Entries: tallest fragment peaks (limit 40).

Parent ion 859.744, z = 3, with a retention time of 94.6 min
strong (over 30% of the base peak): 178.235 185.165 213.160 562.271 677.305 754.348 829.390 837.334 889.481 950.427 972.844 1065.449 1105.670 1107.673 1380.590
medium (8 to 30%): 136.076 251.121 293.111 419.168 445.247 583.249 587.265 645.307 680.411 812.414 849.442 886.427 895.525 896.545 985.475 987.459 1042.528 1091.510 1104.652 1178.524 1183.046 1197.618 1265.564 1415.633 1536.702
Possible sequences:
1. IVPSPDWFVGVDSLDLC[Carbamidomethyl]DGGSWR (prob. 90%)
Intensity explained: 47%
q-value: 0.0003
Neutral mass: 2576.210 Da
Order not fixed by the main ion series: I1-V2, P3-V9, G10-V11, G19-R23
Peak annotations: 562.271 y5; 677.305 y6; 837.334 y7; 419.168 y7++; 950.427 y8; 1065.449 y9; 1178.524 y10; 1265.564 y11; 1380.590 y12; 1536.702 y14; 1183.046 y21++; 213.160 b2; 1197.618 b11; 185.165 a2; 583.249 int PSPDW; 645.307 int PDWFV

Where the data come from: Proteins were subjected to digestion with trypsin. Spectra from Orbitrap Fusion Lumos, fragmentation method HCD.